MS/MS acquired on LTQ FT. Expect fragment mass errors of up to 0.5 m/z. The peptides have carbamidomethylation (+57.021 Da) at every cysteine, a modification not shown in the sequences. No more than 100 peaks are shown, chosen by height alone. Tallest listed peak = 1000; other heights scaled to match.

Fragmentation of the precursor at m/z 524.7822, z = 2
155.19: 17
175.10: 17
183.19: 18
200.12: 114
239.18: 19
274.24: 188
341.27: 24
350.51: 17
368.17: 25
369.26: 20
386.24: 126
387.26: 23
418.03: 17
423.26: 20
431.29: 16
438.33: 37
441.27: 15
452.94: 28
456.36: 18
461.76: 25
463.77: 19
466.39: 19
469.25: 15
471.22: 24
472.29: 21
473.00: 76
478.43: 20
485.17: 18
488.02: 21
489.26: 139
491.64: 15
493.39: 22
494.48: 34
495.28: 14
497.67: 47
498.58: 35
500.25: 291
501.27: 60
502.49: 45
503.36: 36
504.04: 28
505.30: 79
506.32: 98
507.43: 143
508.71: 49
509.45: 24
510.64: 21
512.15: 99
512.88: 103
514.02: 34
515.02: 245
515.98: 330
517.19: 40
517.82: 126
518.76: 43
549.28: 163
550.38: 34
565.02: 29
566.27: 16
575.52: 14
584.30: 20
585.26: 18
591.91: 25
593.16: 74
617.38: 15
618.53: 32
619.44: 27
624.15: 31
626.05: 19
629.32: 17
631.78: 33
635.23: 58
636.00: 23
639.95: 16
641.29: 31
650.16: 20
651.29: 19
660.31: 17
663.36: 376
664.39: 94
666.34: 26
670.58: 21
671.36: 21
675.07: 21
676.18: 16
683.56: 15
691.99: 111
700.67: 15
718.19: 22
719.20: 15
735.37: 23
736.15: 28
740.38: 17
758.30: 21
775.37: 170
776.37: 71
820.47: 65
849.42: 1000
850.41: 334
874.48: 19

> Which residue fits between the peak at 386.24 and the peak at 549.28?
The gap is 163.04, which matches tyrosine (Y), residue mass 163.06.

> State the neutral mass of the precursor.
By the relation M = (m/z − 1.00728) × 2, M is 1047.550 Da.

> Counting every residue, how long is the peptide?
Length: 8 residues.

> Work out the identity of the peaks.
y(2) 274.24, y(4) 500.25, y(5) 663.36, y(6) 849.42, y(7)^2+ 489.26, b(2) 200.12, b(3) 386.24, b(4) 549.28, b(6) 775.37, b(3)-H2O 368.17, b(6)-NH3 758.30, prec-H2O^2+ 515.98, b(3) M+1 387.26, y(4) M+1 501.27, b(4) M+1 550.38, y(5) M+1 664.39, b(6) M+1 776.37, y(6) M+1 850.41

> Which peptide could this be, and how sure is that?
#1 AKWYPEVR - 85%

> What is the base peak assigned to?
The annotation at m/z 849.42 is y(6), which stands for the last 6 residues (WYPEVR), charge 1+.

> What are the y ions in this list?
y2, y4, y5, y6 and y7.

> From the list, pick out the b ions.
b2, b3, b4 and b6.

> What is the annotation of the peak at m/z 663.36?
The peak at m/z 663.36 belongs to y(5), i.e. the last 5 residues (YPEVR), charge 1+.